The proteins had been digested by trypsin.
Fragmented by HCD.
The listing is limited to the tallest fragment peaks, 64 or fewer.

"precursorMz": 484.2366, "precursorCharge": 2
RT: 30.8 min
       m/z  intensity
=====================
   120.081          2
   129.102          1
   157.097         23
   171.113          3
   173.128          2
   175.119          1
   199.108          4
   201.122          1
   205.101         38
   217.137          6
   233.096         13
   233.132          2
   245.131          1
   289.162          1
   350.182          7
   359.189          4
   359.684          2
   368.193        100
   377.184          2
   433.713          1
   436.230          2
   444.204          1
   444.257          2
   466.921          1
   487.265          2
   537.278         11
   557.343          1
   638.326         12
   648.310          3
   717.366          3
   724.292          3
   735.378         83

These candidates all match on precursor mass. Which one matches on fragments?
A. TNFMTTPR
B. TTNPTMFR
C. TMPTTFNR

C
b and y ion matches: 2 for A, 2 for B and 9 for C.

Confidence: 99%
Matched peaks:
120.08 → imm. F
171.11 → int PT-28
175.12 → y1
199.11 → int PT
205.10 → a2
233.10 → b2
289.16 → y2
359.19 → y6-18(2+)
368.19 → y6(2+)
433.71 → y7(2+)
436.23 → y3
537.28 → y4
638.33 → y5
717.37 → y6-18
735.38 → y6